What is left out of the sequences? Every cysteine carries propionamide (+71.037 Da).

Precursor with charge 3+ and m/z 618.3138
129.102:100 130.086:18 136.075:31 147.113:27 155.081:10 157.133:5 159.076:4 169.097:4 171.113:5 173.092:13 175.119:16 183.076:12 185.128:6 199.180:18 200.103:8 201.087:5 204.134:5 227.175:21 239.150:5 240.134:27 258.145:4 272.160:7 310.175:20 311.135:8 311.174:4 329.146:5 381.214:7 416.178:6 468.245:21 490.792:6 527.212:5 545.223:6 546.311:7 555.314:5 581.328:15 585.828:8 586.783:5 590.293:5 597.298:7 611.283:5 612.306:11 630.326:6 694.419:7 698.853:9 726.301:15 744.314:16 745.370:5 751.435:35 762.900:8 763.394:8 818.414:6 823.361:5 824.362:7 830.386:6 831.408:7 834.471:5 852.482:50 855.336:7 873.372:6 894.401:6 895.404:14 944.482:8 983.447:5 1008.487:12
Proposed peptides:
- EAQKGDDEKTGLISAYK	99%
Modifications: none
Formula: C79H129N21O30
Calculated monoisotopic mass: 1851.9214 Da
Error: -1.0 ppm
Intensity explained: 75%
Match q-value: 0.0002
Protein: 14-3-3 domain-containing protein (PANT1444_LOCUS8585, A0A7S0HLR5)
Order taken from the database: E1-A2, G5-D7
Peak assignments:
| m/z | ion |
|---|---|
| 129.102 | y1-H2O |
| 130.086 | y1-NH3 |
| 136.075 | imm. Y |
| 147.113 | y1 |
| 159.076 | int TG |
| 171.113 | int GL |
| 173.092 | a2 |
| 183.076 | b2-H2O |
| 199.180 | int LI-CO |
| 200.103 | int AQ |
| 201.087 | b2 |
| 227.175 | int LI |
| 240.134 | int EK-H2O |
| 258.145 | int EK |
| 272.160 | int TGL |
| 310.175 | y2 |
| 311.135 | b3-H2O |
| 329.146 | b3 |
| 381.214 | y3 |
| 416.178 | int KGDD |
| 468.245 | y4 |
| 490.792 | y9²⁺ |
| 546.311 | y10-H2O²⁺ |
| 555.314 | y10²⁺ |
| 581.328 | y5 |
| 611.283 | b6-H2O |
| 612.306 | precursor-H2O³⁺ |
| 694.419 | y6 |
| 698.853 | y13²⁺ |
| 726.301 | b7-H2O |
| 744.314 | b7 |
| 751.435 | y7 |
| 762.900 | y14²⁺ |
| 818.414 | y15-NH3²⁺ |
| 834.471 | y8-H2O |
| 852.482 | y8 |
| 983.447 | b9-H2O |

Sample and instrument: The study isolates and characterises a virophage (PgVV-14T) that co-infects the alga Phaeocystis globosa together with the giant virus PgV-14T. Proteomics was done on purified viral particles, a virophage-only lysate, and infected versus control cells at early, middle and late infection (4, 6 and 8 h). Conditions of this sample: method: Q Exactive HF. Proteins were proteolysed with trypsin. The spectra were recorded with HCD fragmentation.